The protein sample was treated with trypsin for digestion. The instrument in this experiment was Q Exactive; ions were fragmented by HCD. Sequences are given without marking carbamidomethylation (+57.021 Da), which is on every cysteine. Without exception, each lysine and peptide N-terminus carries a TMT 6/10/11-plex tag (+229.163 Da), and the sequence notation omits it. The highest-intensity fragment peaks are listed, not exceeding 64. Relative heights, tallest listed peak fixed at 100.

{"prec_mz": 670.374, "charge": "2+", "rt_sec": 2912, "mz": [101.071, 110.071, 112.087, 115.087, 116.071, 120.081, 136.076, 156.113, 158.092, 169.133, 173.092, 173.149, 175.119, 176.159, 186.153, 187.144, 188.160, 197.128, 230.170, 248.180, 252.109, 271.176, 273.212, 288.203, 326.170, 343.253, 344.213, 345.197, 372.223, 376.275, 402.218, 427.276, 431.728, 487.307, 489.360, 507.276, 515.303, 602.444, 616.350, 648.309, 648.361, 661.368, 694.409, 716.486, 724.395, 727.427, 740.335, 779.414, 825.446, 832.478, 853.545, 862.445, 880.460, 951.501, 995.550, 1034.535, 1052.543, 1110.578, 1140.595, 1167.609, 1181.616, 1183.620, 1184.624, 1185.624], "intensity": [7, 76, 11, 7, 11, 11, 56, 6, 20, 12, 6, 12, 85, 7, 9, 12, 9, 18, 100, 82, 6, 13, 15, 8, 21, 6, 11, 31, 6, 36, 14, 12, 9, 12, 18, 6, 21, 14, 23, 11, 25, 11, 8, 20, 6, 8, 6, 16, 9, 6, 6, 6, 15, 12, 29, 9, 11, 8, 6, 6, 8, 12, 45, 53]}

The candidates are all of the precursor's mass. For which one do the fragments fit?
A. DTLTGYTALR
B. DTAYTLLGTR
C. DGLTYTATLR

The answer is DGLTYTATLR, option C. Matches (b and y ions) = 6 for A, 3 for B and 13 for C.

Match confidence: secure, 99%
Fragment matches:
175.119  y1
288.203  y2
724.395  y6
825.446  y7
995.550  y9
345.197  b1
402.218  b2
515.303  b3
616.350  b4
779.414  b5
880.460  b6
951.501  b7
1052.543  b8
158.092  y1-NH3
271.176  y2-NH3
372.223  y3-NH3
862.445  b6-H2O
1034.535  b8-H2O
487.307  a3
661.368  precursor-H2O++
112.087  Imm-R-NH3
136.076  Imm-Y
230.170  tag ion